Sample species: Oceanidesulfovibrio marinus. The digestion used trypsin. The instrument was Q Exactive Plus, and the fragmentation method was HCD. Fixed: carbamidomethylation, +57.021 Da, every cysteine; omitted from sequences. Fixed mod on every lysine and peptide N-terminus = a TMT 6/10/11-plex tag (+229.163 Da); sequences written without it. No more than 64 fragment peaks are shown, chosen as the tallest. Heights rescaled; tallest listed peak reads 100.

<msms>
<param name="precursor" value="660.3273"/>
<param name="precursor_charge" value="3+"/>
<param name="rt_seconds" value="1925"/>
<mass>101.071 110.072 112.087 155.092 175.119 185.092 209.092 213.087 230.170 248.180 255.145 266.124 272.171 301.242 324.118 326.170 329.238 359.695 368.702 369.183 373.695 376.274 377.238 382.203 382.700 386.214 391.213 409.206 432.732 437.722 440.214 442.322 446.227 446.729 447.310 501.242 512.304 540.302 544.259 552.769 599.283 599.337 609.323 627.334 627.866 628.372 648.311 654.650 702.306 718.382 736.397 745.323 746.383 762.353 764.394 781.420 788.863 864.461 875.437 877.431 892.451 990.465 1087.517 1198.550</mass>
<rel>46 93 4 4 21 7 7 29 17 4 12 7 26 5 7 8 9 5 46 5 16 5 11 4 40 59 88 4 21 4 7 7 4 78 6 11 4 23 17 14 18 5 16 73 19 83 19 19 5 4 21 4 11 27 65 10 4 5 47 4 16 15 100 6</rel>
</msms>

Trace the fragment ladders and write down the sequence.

Neutral precursor mass: 1977.960 Da, from m/z 660.3273 at charge 3+.

y ladder, starting at 19.018 for water plus a proton, read from the C-terminus:
y1 175.119: +156.101 = R
y2 272.171: +97.052 = P
y3 386.214: +114.043 = N
y4 501.242: +115.028 = D
y5 648.311: +147.069 = F
y6 762.353: +114.042 = N
y7 875.437: +113.084 = L/I
y8 990.465: +115.028 = D
y9 1087.517: +97.052 = P
From the last y ion to the intact peptide (MH+): 891.45 = an unresolved gap

Reading the b ions from the N-terminus, with a proton (1.007) as the start:
b1 377.238: +376.231 = F with the terminal +229.16
b2 540.302: +163.064 = Y
b3 627.334: +87.032 = S
b4 764.394: +137.060 = H
b5 892.451: +128.057 = Q

Calculated mass 1977.954 Da; matched peptide FYSHQPDLNFDNPR. Telling L from I takes more than these masses.

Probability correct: 99%
Fragment assignments: 101.071: imm Q | 110.072: imm H | 112.087: imm R-NH3 | 175.119: y1 | 185.092: PD-CO internal | 213.087: PD internal | 230.170: whole tag | 255.145: y2-NH3 | 266.124: HQ internal | 272.171: y2 | 326.170: PDL internal | 373.695: b4-H2O++ | 377.238: b1 | 382.700: b4++ | 386.214: y3 | 437.722: b5-H2O++ | 440.214: PDLN internal | 446.729: b5++ | 501.242: y4 | 512.304: a2 | 540.302: b2 | 544.259: y9++ | 552.769: b7++ | 599.283: y10-H2O++ | 599.337: a3 | 627.334: b3 | 648.311: y5 | 654.650: prec-NH3+++ | 702.306: PDLNFD internal | 736.397: a4 | 745.323: y6-NH3 | 746.383: b4-H2O | 762.353: y6 | 764.394: b4 | 788.863: b11-NH3++ | 864.461: a5 | 875.437: y7 | 892.451: b5 | 990.465: y8 | 1087.517: y9 | 1198.550: y10-NH3